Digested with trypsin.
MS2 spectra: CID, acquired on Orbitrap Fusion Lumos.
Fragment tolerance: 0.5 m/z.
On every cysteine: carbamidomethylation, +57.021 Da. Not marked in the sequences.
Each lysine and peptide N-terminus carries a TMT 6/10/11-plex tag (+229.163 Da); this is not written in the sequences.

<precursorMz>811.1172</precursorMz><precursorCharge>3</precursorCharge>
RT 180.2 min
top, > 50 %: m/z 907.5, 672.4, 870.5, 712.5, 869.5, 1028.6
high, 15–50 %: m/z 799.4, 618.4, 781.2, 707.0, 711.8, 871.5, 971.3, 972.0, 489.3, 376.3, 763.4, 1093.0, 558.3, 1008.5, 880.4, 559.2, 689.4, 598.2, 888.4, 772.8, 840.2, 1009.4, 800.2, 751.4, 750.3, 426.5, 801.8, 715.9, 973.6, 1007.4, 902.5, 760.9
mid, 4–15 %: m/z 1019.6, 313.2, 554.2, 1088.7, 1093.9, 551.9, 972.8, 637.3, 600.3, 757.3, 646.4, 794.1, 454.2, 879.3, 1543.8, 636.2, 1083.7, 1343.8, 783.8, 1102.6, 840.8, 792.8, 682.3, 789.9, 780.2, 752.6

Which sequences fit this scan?
VSTDQAAAEQLSLAQAELK
Conf.: 99%

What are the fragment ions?
m/z 376.3: y1
m/z 489.3: y2
m/z 551.9: b9^2+
m/z 600.3: y3-H2O
m/z 618.4: y3
m/z 672.4: b11^2+
m/z 689.4: y4
m/z 707.0: b12-H2O^2+
m/z 715.9: b12^2+
m/z 763.4: b13-H2O^2+
m/z 772.8: b13^2+
m/z 870.5: y6-H2O
m/z 871.5: y6-H2O isotope
m/z 888.4: y6
m/z 902.5: b7
m/z 907.5: b16^2+
m/z 972.0: b17^2+
m/z 973.6: b8
m/z 1008.5: y17^2+
m/z 1019.6: b18-H2O^2+
m/z 1028.6: b18^2+
m/z 1088.7: y8
m/z 1102.6: b9
m/z 1543.8: b13

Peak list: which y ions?
y1, y2, y3, y4, y6, y8 and y17.

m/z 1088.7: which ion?
The signal at m/z 1088.7 is annotated y8: the last 8 residues (SLAQAELK), charge 1+.

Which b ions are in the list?
b7, b8, b9, b11, b12, b13, b16, b17 and b18.